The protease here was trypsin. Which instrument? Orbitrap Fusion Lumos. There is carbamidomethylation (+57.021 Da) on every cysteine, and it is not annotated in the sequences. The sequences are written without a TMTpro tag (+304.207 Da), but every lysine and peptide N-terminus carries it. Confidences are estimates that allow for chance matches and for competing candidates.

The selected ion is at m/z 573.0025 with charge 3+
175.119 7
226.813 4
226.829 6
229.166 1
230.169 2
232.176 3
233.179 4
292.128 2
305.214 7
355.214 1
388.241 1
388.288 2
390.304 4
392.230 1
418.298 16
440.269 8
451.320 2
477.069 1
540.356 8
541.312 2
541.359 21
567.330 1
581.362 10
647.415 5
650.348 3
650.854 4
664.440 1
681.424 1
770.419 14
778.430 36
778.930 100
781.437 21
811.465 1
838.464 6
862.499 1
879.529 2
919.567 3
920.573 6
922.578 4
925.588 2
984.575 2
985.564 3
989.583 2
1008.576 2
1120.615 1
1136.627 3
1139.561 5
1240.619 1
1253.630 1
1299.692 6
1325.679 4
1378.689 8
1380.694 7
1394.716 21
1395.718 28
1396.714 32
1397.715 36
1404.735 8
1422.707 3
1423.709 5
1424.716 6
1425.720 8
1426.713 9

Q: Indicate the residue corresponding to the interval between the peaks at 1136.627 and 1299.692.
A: Observed difference: 163.065. Matching residue: tyrosine (Y). Residue mass: 163.063.

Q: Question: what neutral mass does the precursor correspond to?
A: Result 1715.986 Da; calc: (m/z − 1.00728) × 3.

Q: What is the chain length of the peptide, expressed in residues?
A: The peptide is 9 residues long.

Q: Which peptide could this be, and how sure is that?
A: LYQESQGKR
Match probability: 0.99

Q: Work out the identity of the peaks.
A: y1 = 175.119, whole tag = 305.214, y4-NH3++ = 388.241, a1 = 390.304, b1 = 418.298, y5++ = 440.269, precursor-NH3+++ = 567.330, b2 = 581.362, y3-NH3 = 647.415, y8++ = 650.348, y8++ iso1 = 650.854, y3 = 664.440, a3 = 681.424, b4 = 838.464, y5-NH3 = 862.499, y5 = 879.529, y6 = 1008.576, y7 = 1136.627, y8 = 1299.692